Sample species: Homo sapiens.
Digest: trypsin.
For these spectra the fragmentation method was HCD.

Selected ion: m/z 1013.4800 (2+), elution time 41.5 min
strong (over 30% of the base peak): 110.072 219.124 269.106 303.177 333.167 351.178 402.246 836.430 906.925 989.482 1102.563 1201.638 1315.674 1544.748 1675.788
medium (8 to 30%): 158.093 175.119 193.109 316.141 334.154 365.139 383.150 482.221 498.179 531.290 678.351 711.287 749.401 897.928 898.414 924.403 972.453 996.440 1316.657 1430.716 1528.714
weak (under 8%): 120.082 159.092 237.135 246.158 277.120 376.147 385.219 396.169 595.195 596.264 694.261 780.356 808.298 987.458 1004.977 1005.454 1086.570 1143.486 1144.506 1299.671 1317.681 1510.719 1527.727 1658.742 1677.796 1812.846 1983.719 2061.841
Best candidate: NVHMNDNVLH(+15.99)SAFEVGAR - 99%
Mods: oxidation on H10
Elemental formula: C85H132N28O28S
Explained intensity: 82%
Bonds covered: 16 of 17
Source protein: GDP-L-fucose synthase (GFUS, Q13630)
Protein's organism: Homo sapiens
Observed mass: 2024.945 Da
Annotation: 175.119 y1; 246.158 y2; 303.177 y3; 402.246 y4; 531.290 y5; 678.351 y6; 749.401 y7; 836.430 y8; 989.482 y9; 1102.563 y10; 1201.638 y11; 1315.674 y12; 1430.716 y13; 1544.748 y14; 1675.788 y15; 1812.846 y16; 906.925 y16^2; 351.178 b3; 482.221 b4; 596.264 b5; 711.287 b6; 924.403 b8; 158.093 y1-NH3; 385.219 y4-NH3; 972.453 y9-NH3; 1527.727 y14-NH3; 1658.742 y15-NH3; 897.928 y16-H2O^2; 898.414 y16-NH3^2; 333.167 b3-H2O; 334.154 b3-NH3; 694.261 b6-NH3; 808.298 b7-NH3; 1004.977 precursor-NH3^2; 237.135 internal-VH; 269.106 internal-HM; 277.120 internal-FE; 383.150 internal-HMN; 498.179 internal-HMND; 110.072 H immonium; 120.082 F immonium